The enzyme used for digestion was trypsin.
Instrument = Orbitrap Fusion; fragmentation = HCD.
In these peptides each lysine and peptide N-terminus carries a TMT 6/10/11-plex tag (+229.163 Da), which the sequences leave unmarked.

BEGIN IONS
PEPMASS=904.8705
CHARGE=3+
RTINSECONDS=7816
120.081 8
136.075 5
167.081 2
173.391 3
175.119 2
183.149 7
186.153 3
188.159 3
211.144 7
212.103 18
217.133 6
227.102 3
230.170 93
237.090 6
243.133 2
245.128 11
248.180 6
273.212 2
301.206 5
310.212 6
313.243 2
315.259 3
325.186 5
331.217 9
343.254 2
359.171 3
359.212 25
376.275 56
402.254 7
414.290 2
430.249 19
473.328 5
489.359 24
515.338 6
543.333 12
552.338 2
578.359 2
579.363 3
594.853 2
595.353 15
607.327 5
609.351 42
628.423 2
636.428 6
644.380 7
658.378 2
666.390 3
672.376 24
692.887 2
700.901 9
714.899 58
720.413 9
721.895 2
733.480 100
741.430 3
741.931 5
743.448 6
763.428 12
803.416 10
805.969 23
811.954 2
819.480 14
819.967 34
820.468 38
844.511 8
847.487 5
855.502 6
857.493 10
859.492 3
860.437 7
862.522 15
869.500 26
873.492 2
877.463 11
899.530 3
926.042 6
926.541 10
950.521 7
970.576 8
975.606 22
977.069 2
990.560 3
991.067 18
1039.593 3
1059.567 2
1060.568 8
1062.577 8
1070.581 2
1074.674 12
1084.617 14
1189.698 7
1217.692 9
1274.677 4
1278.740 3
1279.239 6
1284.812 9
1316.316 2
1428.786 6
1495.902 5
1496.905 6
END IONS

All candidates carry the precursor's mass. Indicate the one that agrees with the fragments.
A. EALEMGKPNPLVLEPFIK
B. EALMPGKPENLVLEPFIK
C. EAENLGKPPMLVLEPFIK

A, i.e. EALEMGKPNPLVLEPFIK. b and y ions matched to peaks: 24 for A, 15 for B and 14 for C.

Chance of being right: 0.99
Fragment annotation: 733.480 is y4, 230.170 is whole tag, 714.899 is b9++, 376.275 is y1, 609.351 is b7++, 820.468 is b11++ isotope, 819.967 is b11++, 869.500 is b12++, 359.212 is b1, 489.359 is y2, 672.376 is b4, 975.606 is y6, 430.249 is b2, 212.103 is internal PN, 862.522 is y5, 763.428 is b10++, 543.333 is b3, 1074.674 is y7, 245.128 is internal PF, 926.541 is b13++ isotope, 803.416 is b5, 1217.692 is b7, 331.217 is a1, 1284.812 is y9, 120.081 is immonium F, 844.511 is y5-H2O, 211.144 is internal PL, 860.437 is b6, 644.380 is a4, 402.254 is a2, 1189.698 is a7, 183.149 is internal PL-CO, 1428.786 is b9, 310.212 is internal PLV, 1496.905 is y11 isotope, 636.428 is y3, 926.042 is b13++, 515.338 is a3, 217.133 is internal PF-CO, 325.186 is internal NPL, 1495.902 is y11, 990.560 is b14++, 227.102 is internal EP, 552.338 is internal PLVLE, 243.133 is internal LE